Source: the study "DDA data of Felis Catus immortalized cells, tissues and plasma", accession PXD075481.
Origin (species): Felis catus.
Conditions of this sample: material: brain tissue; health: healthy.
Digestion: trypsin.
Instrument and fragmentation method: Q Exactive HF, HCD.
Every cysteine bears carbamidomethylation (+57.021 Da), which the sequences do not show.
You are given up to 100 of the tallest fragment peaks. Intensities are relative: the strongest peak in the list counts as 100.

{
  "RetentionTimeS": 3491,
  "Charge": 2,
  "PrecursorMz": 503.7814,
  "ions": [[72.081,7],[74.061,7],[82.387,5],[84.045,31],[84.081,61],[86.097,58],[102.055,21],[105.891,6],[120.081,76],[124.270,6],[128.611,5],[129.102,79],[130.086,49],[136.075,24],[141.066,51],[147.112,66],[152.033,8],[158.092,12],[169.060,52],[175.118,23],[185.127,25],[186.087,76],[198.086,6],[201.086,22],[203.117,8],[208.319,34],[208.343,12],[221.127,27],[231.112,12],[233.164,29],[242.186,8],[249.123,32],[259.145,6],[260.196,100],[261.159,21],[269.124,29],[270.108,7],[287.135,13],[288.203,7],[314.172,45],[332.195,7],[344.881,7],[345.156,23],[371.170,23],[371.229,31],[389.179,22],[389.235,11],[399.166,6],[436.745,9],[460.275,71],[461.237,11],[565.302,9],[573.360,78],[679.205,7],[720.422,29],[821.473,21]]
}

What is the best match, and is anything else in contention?
ANTFIAELK, very high, 99%

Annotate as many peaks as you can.
74.061 -> imm(T), 84.045 -> imm(E-H2O), 84.081 -> imm(K-NH3), 86.097 -> imm(L/I), 102.055 -> imm(E), 120.081 -> imm(F), 129.102 -> y1-H2O, 130.086 -> y1-NH3, 147.112 -> y1, 158.092 -> a2, 169.060 -> b2-NH3, 185.127 -> int IA, 186.087 -> b2, 201.086 -> int AE, 221.127 -> int TF-CO, 231.112 -> int TF-H2O, 233.164 -> int FI-CO, 242.186 -> y2-H2O, 249.123 -> int TF, 260.196 -> y2, 261.159 -> int FI, 269.124 -> b3-H2O, 270.108 -> b3-NH3, 287.135 -> b3, 314.172 -> int IAE, 332.195 -> int FIA, 371.229 -> y3-H2O, 389.235 -> y3, 460.275 -> y4, 461.237 -> int FIAE, 573.360 -> y5, 720.422 -> y6, 821.473 -> y7